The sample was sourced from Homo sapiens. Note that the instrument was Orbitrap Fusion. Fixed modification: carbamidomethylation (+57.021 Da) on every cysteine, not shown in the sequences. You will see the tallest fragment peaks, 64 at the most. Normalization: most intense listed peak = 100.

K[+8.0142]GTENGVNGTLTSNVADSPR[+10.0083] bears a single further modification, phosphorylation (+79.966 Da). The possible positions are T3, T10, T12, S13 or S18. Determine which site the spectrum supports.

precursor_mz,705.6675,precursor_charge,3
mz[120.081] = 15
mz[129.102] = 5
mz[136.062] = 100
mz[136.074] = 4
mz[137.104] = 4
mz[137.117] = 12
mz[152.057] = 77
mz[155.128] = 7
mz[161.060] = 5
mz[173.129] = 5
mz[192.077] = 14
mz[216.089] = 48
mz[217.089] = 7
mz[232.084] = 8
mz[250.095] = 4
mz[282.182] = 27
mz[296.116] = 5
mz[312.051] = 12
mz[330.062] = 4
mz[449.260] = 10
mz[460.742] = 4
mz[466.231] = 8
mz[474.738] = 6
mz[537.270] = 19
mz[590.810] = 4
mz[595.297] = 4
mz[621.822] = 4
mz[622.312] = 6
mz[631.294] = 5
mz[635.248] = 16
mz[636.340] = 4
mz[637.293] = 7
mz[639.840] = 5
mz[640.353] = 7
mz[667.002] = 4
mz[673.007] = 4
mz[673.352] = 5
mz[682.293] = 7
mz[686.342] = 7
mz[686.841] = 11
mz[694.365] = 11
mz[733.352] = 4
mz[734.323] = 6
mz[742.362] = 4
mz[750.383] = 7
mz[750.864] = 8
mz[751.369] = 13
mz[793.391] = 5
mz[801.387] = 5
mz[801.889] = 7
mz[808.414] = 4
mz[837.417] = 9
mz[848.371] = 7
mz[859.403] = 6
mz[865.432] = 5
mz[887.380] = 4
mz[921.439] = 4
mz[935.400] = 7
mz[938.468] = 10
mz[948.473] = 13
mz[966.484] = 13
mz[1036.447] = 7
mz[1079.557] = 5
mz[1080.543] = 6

Result: site S18, K[+8.0142]GTENGVNGTLTSNVADS[+79.9663]PR[+10.0083]. The modification must be on S18, not on S13, to fit y5 at 635.248 and y6 at 734.323. There is a fit between y5 at 635.248, y6 at 734.323 and y8 at 935.400 and S18, and none between y5 at 635.248, y6 at 734.323 and y8 at 935.400 and T12. The evidence from y5 at 635.248, b10 at 966.484 and y9 at 1036.447 fits S18 and not T10.

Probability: 0.99
Fragment assignments: 216.089 y3-H2O 2+, 282.182 y2, 466.231 y4-H3PO4, 474.738 b10-H2O 2+, 537.270 y5-H3PO4, 590.810 b12 2+, 595.297 b6, 635.248 y5, 636.340 y6-H3PO4, 673.007 parent-H3PO4 3+, 673.352 parent-H3PO4 3+ isotope, 694.365 b7, 734.323 y6, 750.383 y7-H3PO4, 808.414 b8, 837.417 y8-H3PO4, 848.371 y7, 865.432 b9, 935.400 y8, 938.468 y9-H3PO4, 948.473 b10-H2O, 966.484 b10, 1036.447 y9, 1079.557 b11, 1080.543 b11 isotope